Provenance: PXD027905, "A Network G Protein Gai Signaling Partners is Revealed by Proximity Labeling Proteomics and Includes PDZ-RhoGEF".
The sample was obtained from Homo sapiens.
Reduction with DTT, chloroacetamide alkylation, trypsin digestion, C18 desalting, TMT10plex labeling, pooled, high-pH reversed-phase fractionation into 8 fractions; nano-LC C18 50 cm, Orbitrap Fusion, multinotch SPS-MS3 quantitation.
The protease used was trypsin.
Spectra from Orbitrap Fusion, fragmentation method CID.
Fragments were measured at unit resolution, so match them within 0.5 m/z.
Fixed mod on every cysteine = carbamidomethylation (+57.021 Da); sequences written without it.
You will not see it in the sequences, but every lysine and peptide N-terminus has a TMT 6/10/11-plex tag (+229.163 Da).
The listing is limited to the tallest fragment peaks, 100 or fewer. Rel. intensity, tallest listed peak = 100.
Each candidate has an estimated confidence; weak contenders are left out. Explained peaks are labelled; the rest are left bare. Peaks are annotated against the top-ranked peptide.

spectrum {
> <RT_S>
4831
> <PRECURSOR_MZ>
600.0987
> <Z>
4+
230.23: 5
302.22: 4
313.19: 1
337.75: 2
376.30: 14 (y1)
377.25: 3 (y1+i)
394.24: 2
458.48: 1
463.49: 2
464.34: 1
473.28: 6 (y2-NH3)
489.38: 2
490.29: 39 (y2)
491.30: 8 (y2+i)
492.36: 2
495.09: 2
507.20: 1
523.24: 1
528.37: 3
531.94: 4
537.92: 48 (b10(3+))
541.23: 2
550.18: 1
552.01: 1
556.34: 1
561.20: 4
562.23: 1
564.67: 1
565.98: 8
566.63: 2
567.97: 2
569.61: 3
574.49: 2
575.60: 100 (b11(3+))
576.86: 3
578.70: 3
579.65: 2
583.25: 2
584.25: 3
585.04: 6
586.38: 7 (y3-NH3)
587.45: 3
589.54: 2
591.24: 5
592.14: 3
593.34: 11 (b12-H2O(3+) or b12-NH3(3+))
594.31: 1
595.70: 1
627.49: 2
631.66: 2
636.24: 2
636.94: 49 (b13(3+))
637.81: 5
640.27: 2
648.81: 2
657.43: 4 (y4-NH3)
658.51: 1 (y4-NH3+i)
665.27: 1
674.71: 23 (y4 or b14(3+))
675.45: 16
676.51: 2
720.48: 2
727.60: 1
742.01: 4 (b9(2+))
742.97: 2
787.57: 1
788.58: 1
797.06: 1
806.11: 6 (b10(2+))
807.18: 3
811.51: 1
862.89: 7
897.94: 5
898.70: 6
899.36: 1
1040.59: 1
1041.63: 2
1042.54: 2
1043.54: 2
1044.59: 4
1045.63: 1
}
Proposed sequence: KELHDSEGQQLALNK (0.99)
Elemental formula: C96[13C]12H180N25[15N]3O32 | Monoisotopic mass: 2396.3632 Da | Mass error: +1.0 ppm | Matched intensity: 64% | Bond coverage: 5 of 14 | Observed mass: 2396.366 Da | Order taken from the database: K1-Q9, A12-L13